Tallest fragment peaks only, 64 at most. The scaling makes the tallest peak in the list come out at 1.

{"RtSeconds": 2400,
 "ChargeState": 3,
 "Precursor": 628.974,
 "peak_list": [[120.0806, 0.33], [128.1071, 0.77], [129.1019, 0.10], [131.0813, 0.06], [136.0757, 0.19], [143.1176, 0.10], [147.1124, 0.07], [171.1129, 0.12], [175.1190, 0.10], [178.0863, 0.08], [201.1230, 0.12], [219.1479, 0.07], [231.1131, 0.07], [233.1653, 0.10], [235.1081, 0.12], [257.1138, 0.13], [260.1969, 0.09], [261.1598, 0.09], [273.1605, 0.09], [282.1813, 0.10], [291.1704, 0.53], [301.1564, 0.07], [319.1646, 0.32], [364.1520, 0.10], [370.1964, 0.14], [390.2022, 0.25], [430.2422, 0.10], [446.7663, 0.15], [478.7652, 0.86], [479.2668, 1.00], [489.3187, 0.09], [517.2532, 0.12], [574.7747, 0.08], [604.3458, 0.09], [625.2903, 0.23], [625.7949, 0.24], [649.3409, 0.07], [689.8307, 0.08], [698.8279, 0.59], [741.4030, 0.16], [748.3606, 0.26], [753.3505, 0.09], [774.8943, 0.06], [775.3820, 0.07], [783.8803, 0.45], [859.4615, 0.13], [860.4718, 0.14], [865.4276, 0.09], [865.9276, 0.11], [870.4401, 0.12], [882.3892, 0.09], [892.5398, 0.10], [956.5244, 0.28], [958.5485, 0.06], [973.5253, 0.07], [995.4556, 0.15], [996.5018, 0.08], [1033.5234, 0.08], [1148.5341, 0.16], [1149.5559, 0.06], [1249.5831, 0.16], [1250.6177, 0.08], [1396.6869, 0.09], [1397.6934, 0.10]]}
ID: [+42.0106]-LYAVFTDYEHDKVSR (near certain)
Modifications: acetylation on the N-terminus; Molecular formula: C86H125N21O27; Calculated mass: 1883.9054 Da; Intensity explained: 55%; Protein match: Polyribonucleotide nucleotidyltransferase 1, mitochondrial (PNPT1, Q8TCS8); Organism: Homo sapiens; Measured neutral mass: 1883.900 Da; Order not shown by the fragments: K12-S14
Marked peaks: 120.0806 is immonium F | 128.1071 is a1 | 136.0757 is immonium Y | 143.1176 is internal-AV-CO | 171.1129 is internal-AV | 175.1190 is y1 | 235.1081 is internal-YA | 291.1704 is a2 | 301.1564 is b2-H2O | 319.1646 is b2 | 364.1520 is internal-FTD | 390.2022 is b3 | 489.3187 is y4 | 517.2532 is y8++ | 574.7747 is y9++ | 604.3458 is y5 | 625.2903 is y10++ | 625.7949 is y10++ iso1 | 689.8307 is y11-H2O++ | 698.8279 is y11++ | 741.4030 is y6 | 748.3606 is y12++ | 775.3820 is y13-NH3++ | 783.8803 is y13++ | 865.4276 is y14++ | 865.9276 is y14++ iso1 | 870.4401 is y7 | 1033.5234 is y8 | 1148.5341 is y9 | 1249.5831 is y10

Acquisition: Sampled organism(s): Homo sapiens. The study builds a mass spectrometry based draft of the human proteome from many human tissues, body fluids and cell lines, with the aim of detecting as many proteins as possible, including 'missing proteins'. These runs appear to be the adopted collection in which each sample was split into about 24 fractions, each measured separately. Digestion: trypsin. Peptides were fragmented with HCD.